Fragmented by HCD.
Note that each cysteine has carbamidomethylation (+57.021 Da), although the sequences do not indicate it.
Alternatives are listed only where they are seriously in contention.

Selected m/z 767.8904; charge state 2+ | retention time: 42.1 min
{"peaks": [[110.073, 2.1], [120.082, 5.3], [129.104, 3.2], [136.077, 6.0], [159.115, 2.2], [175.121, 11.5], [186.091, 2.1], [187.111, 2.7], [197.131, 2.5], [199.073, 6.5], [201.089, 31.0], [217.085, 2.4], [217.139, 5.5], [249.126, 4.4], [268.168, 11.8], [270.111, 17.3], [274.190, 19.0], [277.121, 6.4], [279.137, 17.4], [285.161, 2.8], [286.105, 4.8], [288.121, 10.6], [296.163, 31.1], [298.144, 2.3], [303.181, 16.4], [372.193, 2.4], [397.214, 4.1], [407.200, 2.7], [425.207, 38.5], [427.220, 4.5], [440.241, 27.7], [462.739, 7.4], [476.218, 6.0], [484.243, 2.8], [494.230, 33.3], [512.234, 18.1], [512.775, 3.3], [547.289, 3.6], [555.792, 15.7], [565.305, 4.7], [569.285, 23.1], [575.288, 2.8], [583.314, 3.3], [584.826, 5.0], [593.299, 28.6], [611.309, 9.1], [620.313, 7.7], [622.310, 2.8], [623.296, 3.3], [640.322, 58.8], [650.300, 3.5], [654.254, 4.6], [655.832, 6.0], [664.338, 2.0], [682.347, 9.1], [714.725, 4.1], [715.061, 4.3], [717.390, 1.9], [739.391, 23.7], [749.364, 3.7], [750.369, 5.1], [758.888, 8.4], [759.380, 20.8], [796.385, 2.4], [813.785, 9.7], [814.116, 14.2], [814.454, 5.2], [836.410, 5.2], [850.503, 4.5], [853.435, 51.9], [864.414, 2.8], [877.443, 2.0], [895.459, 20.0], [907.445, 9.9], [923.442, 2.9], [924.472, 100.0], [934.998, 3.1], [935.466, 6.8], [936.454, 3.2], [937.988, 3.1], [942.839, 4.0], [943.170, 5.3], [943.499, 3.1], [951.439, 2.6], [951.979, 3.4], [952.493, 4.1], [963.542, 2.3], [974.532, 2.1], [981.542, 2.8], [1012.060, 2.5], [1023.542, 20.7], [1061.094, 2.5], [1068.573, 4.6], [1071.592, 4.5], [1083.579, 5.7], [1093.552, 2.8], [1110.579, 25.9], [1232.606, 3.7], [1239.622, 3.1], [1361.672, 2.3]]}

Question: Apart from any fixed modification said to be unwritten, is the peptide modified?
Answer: Yes, the peptide is modified: cyclisation to pyroglutamate on the N-terminus.

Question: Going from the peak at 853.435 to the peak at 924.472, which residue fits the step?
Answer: The interval measures 71.037 and matches alanine (A), residue mass 71.037.

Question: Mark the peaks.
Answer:
y1: 175.121
y2: 303.181
y3: 440.241
y4: 569.285
y5: 640.322
y6: 739.391
y7: 853.435
y7(2+): 427.220
y8: 924.472
y8(2+): 462.739
y9: 1023.542
y10: 1110.579
y10(2+): 555.792
y11: 1239.622
y11(2+): 620.313
y12(2+): 655.832
b3: 296.163
b4: 425.207
b6: 611.309
b7: 682.347
b8: 796.385
b9: 895.459
b12: 1232.606
y5-H2O: 622.310
y5-NH3: 623.296
y7-NH3: 836.410
y8-NH3: 907.445
y10-NH3: 1093.552
b3-NH3: 279.137
b4-H2O: 407.200
b5-H2O: 494.230
b6-H2O: 593.299
b7-H2O: 664.338
b9-H2O: 877.443
a2: 197.131
a3: 268.168
a4: 397.214
a6: 583.314
parent-H2O(2+): 758.888
parent-NH3(2+): 759.380
internal SV-CO: 159.115
internal AN: 186.091
internal SV: 187.111
internal ES-H2O: 199.073
internal AE: 201.089
internal ES: 217.085
internal AES-H2O: 270.111
internal AES: 288.121
internal SVAN: 372.193
H immonium: 110.073

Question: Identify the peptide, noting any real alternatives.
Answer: [-17.0265]-QLAESVANVAEHQR
Posterior probability: 99%

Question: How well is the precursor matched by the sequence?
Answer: Against the calculated m/z of 767.8841, the error is +8.3 ppm.